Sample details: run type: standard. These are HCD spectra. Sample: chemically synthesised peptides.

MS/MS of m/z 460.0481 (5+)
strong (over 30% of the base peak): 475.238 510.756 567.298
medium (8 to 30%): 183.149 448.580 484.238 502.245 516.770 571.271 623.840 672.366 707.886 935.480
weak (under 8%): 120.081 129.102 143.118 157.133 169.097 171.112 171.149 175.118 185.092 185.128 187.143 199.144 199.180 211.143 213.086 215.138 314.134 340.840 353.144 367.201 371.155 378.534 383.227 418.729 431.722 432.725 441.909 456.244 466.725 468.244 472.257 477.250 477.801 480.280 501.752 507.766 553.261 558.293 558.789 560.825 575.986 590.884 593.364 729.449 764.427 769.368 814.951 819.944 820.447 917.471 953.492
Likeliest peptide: DPTGLSPTLAPLLASEQHRHR
Confidence in the match: 0.99
Competing matches: n/a
Mods: none | Elemental formula: C99H162N32O31 | Calculated mass: 2295.2084 Da | Matched intensity: 85% | Neutral mass: 2295.204 Da | Residues whose order the peaks leave open: D1-P2, Q17-H20
Ions assigned:
y8++: 510.756
y7++: 475.238
y9++: 567.298
y11+++: 448.580
y11++: 672.366
b10-H2O: 935.480
y10++: 623.840
b6: 571.271
y12++: 707.886
b5: 484.238
int(PL-CO): 183.149
y8-NH3++: 502.245
y8-H2O++: 501.752
y8+++: 340.840
y1: 175.118
a5: 456.244
y15+++: 575.986
a2: 185.092
int(PL): 211.143
y13++: 764.427
b6-H2O: 553.261
int(PTLA): 383.227
y5++: 367.201
y6++: 431.722
b10: 953.492
int(GL): 171.112
b4: 371.155
b4-H2O: 353.144
y9+++: 378.534
int(PTLAPL): 593.364
y14++: 814.951
y9-NH3++: 558.789
b8: 769.368
int(PTLAP): 480.280
int(TL-CO): 187.143
b2: 213.086
int(LA): 185.128
y9-H2O++: 558.293
b3: 314.134
int(AP): 169.097
y12+++: 472.257
int(LA-CO): 157.133
int(GL-CO): 143.118
int(TL): 215.138
y7-NH3++: 466.725